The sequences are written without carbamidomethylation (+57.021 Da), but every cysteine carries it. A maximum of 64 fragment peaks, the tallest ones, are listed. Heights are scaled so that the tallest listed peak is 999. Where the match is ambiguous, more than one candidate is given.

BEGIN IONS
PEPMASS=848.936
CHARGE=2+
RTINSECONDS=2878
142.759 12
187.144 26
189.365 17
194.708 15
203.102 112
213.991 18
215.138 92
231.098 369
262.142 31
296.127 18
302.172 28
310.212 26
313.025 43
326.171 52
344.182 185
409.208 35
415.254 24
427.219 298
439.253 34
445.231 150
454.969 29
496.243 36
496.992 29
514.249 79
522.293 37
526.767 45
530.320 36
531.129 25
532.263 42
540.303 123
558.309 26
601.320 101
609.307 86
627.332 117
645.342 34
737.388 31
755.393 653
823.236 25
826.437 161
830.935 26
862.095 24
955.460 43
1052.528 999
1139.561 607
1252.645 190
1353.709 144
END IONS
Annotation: 262.142 (y2 +DK); 601.320 (y5 +PLE); 755.393 (y7 +PG); 826.437 (y8 +A); 1052.528 (y10 +PE); 526.767 (y10 2+); 1139.561 (y11 +S); 1252.645 (y12 +L); 1353.709 (y13 +T); 231.098 (b2 +TE); 344.182 (b3 +L); 445.231 (b4 +T); 558.309 (b5 +L); 645.342 (b6 +S); 737.388 (y7-H2O); 326.171 (b3-H2O); 427.219 (b4-H2O); 540.303 (b5-H2O); 627.332 (b6-H2O); 203.102 (a2); 530.320 (a5); 187.144 (internal LT-CO); 215.138 (internal LT); 302.172 (internal TLS); 415.254 (internal LTLS)
Proposed sequence: TELTLSPEAPGPLEDK
P(correct): 0.99
Calculated monoisotopic mass: 1695.8567 Da | Explained intensity: 87% | Bonds covered: 9 of 15 | From protein: Myogenin (MYOG, P15173) | Location: 38-53 | Measured neutral mass: 1695.857 Da

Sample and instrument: Material from Homo sapiens was analysed. Protein digestion was performed with trypsin. Which fragmentation method? HCD.